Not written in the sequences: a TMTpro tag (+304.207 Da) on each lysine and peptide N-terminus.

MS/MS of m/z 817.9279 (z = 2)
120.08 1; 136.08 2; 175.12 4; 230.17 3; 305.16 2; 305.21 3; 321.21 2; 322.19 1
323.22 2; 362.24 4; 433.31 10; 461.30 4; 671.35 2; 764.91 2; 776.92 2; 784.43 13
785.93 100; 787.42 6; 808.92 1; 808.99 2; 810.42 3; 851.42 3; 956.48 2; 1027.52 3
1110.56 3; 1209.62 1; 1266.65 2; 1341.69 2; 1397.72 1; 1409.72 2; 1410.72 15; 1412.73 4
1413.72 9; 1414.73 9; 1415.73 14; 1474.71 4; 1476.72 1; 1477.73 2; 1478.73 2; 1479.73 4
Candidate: GVM(+15.99)AGDIYSVFR
Posterior probability: 99%
PTMs: oxidation on M3
Theoretical neutral mass: 1633.8459 Da
Error: -2.8 ppm
Intensity explained: 65%
Bonds covered: 8 of 11
Source protein: Perilipin-2 (PLIN2, Q99541)
Position in protein: 347-358
Neutral mass: 1633.841 Da
Peptide ends: one end was not made by the enzyme
Annotation: 120.08 is immonium F; 136.08 is immonium Y; 175.12 is y1+; 305.16 is y2-NH3+; 305.21 is tag ion; 322.19 is y2+; 362.24 is b1+; 433.31 is a2+; 461.30 is b2+; 671.35 is y5+; 784.43 is y6+; 785.93 is p-CH4SO++; 787.42 is b6-CH4SO+; 808.92 is p-H2O++; 851.42 is b6+; 956.48 is y8+; 1027.52 is y9+; 1110.56 is y10-CH4SO+; 1209.62 is y11-CH4SO+

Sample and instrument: Taxon: Homo sapiens. The study asks how MEK inhibition changes the repertoire of MHC-I-presented peptides in NRAS or BRAF mutant melanoma cell lines. Quantitative immunopeptidomics, with ubiquitination and protein expression profiling, compared MEK inhibitor-treated cells with controls to find upregulated tumor antigens that can then be targeted with pMHC-specific T cell engagers and antibody drug conjugates. Sample details: strain: SK-MEL-28; material: melanoma cells. enzyme=trypsin. Instrument: Orbitrap Exploris 480 (fragmentation by HCD).